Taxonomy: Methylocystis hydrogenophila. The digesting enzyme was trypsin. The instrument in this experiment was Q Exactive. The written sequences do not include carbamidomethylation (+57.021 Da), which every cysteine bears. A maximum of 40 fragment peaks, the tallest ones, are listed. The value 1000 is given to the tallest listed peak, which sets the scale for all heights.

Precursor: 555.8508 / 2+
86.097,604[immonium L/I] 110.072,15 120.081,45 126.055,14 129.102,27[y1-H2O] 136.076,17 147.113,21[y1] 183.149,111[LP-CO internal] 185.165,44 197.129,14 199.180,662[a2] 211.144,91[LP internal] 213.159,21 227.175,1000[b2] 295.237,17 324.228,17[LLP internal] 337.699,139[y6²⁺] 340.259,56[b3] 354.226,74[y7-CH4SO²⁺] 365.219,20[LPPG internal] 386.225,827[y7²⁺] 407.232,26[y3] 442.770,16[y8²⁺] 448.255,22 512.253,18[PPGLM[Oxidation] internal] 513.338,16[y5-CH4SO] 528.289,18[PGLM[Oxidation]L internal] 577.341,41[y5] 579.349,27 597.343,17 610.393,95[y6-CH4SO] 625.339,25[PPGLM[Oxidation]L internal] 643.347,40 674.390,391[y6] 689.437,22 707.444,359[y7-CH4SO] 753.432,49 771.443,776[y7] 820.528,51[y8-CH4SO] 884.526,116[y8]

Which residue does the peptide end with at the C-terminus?
K (lysine).

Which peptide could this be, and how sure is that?
LLLPPGLM[Oxidation]LK
Match confidence: very likely
Also possible: LLLNRPEKK (long shot)
More than one peptide fits the precursor and some of the fragments.

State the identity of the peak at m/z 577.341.
The ion y5 accounts for m/z 577.341: the last 5 residues (GLMLK), charge 1+.

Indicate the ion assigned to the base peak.
m/z 227.175 is identified as b2, representing the first 2 residues (LL), charge 1+.

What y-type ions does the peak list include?
y1, y3, y5, y6, y7 and y8.

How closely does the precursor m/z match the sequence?
The computed m/z is 555.8514; the error is therefore -1.1 ppm.